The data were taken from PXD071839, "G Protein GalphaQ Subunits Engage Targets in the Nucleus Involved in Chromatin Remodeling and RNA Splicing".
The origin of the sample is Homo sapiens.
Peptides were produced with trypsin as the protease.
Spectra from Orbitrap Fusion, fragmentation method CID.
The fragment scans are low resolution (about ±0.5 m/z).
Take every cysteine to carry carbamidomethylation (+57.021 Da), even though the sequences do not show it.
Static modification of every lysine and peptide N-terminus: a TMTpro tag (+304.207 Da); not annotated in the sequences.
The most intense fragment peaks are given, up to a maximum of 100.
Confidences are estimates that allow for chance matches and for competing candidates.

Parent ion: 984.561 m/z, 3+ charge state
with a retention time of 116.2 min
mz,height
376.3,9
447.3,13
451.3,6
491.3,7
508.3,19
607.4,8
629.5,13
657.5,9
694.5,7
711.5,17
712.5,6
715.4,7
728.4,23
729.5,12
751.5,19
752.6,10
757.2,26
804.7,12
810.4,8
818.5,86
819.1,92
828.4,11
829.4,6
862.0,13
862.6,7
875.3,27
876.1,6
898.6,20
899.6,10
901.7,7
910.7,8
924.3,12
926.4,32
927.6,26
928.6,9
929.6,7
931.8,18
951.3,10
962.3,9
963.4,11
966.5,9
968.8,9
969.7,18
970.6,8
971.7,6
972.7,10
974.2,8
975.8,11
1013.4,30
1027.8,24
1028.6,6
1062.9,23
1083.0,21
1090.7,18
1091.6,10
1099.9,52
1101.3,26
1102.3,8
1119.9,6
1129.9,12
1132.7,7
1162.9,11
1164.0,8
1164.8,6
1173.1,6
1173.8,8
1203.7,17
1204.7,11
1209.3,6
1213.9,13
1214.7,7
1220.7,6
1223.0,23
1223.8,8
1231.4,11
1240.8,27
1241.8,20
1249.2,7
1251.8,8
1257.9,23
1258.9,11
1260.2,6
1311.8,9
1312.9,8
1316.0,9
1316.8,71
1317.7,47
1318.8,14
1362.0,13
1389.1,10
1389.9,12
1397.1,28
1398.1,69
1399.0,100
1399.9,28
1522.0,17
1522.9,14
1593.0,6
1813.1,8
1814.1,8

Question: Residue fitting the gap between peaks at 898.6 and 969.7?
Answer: It works out to 71.1, which fits alanine (A) (residue mass 71.0).

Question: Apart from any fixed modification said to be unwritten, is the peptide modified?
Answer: Negative.

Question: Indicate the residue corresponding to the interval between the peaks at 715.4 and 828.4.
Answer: The separation is 113.0, consistent with leucine or isoleucine (L/I) at residue mass 113.1.

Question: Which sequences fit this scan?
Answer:
1) GEHSIVYLKPSYAFGSVGK, probability 99%

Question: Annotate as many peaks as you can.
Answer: 818.5 [b9(2+)], 1316.8 [y10], 1317.7 [y10 isotope], 1013.4 [y13(2+)], 875.3 [y11(2+)], 1101.3 [b14(2+)], 1027.8 [b13(2+)], 1223.0 [b17(2+)], 1062.9 [y14(2+)], 898.6 [y6], 508.3 [y2], 751.5 [y5], 969.7 [y7], 931.8 [y12(2+)], 1090.7 [b7], 1203.7 [b8], 1213.9 [b17-H2O(2+)], 1129.9 [b15(2+)], 828.4 [b5], 1162.9 [y16(2+)], 1231.4 [y17(2+)], 1204.7 [b8 isotope], 752.6 [y5 isotope], 1091.6 [b7 isotope], 899.6 [y6 isotope], 376.3 [y5(2+)], 910.7 [b11(2+)], 970.6 [y7 isotope], 607.4 [y3], 694.5 [y4], 901.7 [b11-H2O(2+)], 491.3 [b2], 1132.7 [y8], 715.4 [b4], 451.3 [y1], 1173.1 [b16(2+)], 829.4 [b5 isotope]

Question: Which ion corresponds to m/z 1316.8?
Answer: The signal at m/z 1316.8 corresponds to y10, namely the last 10 residues (PSYAFGSVGK), charge 1+.